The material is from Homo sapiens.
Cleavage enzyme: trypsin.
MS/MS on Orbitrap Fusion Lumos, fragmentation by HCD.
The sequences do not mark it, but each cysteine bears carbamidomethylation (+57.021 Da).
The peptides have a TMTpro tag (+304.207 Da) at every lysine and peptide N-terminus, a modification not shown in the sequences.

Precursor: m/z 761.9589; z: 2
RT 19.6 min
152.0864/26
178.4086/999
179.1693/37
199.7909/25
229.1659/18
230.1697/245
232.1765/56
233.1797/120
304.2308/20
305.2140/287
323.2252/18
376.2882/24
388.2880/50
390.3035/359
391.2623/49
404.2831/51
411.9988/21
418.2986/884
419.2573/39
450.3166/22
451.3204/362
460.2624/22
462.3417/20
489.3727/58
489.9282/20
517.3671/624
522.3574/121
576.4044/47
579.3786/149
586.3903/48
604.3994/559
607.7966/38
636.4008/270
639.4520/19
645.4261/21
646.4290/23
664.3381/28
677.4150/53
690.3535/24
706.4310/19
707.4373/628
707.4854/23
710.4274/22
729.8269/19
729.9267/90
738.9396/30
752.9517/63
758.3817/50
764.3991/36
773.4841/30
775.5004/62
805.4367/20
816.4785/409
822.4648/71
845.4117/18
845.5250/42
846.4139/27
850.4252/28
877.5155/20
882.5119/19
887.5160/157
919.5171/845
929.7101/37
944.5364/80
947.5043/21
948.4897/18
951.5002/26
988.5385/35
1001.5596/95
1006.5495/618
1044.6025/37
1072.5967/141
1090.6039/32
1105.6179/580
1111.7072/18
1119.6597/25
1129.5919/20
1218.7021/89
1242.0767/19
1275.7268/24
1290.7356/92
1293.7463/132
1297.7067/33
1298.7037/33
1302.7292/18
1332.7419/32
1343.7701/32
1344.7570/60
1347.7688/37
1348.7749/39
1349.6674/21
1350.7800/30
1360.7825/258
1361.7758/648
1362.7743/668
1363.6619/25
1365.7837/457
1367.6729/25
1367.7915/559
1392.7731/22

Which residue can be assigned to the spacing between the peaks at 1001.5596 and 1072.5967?
The distance between the peaks is 71.0371, which fits the residue mass of alanine (A), 71.0371.

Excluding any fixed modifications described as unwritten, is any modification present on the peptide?
No modification to report.

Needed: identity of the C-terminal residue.
Lysine [K].

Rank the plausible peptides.
IVSPDAGGAK
Match confidence: secure, 99%
Could also be: none

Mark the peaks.
451.3204 -> y_1, 522.3574 -> y_2, 579.3786 -> y_3, 636.4008 -> y_4, 707.4373 -> y_5, 822.4648 -> y_6, 919.5171 -> y_7, 460.2624 -> y_7++, 1006.5495 -> y_8, 1105.6179 -> y_9, 418.2986 -> b_1, 517.3671 -> b_2, 604.3994 -> b_3, 816.4785 -> b_5, 887.5160 -> b_6, 944.5364 -> b_7, 1001.5596 -> b_8, 1072.5967 -> b_9, 805.4367 -> y_6-NH3, 988.5385 -> y_8-H2O, 586.3903 -> b_3-H2O, 390.3035 -> a_1, 489.3727 -> a_2, 576.4044 -> a_3, 1044.6025 -> a_9, 752.9517 -> prec-H2O++, 305.2140 -> intact tag

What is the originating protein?
Ribose-phosphate pyrophosphokinase 1 (PRPS1, P60891), residues 167 to 176; the same sequence is also encoded elsewhere (other genes: 2).